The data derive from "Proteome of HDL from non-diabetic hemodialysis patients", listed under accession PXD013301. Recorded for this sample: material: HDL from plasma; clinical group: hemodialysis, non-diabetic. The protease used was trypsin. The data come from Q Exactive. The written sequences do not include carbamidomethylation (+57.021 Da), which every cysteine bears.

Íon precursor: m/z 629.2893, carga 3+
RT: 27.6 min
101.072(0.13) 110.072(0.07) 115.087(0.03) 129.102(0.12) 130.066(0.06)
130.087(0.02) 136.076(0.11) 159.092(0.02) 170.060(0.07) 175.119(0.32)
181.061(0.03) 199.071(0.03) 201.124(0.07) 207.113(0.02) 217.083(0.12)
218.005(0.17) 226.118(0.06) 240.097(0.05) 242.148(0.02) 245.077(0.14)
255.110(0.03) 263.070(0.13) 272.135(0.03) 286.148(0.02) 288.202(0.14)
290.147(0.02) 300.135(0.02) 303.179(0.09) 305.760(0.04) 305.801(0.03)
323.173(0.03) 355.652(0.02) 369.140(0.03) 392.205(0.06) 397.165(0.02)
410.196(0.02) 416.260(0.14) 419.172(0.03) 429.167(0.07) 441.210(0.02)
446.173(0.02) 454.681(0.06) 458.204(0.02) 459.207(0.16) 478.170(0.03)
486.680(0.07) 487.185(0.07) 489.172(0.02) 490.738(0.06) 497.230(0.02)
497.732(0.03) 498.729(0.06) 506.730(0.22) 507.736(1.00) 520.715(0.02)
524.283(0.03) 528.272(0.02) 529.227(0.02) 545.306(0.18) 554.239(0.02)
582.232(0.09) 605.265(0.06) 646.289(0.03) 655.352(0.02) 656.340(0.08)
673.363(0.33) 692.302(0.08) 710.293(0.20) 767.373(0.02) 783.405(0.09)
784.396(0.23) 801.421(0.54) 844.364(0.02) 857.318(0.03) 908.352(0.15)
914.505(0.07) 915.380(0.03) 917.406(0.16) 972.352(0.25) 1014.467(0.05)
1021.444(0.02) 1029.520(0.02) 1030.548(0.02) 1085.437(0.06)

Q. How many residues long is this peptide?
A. Residues: 14.

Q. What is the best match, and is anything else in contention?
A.
  DRM(+15.99)YQM(+15.99)DIQQELQR: near certain, 99%

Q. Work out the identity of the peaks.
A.
101.072	Imm-Q
136.076	Imm-Y
175.119	y1
242.148	int(IQ)
255.110	b2-NH3
263.070	int(M(+15.99)D)
272.135	b2
286.148	y2-NH3
303.179	y2
355.652	b5++
392.205	y6-H2O++
416.260	y3
419.172	b3
429.167	b6++
478.170	b7-NH3++
486.680	b7++
487.185	b7++ M+1
528.272	y4-NH3
545.306	y4
554.239	a4
582.232	b4
655.352	y5-H2O
656.340	y5-NH3
673.363	y5
710.293	b5
783.405	y6-H2O
784.396	y6-NH3
801.421	y6
857.318	b6
908.352	b7-CH4SO
914.505	y7
972.352	b7
1021.444	b8-CH4SO
1029.520	y8
1085.437	b8

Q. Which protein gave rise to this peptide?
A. Apolipoprotein B-100 (APOB, P04114), residues 2521 to 2534.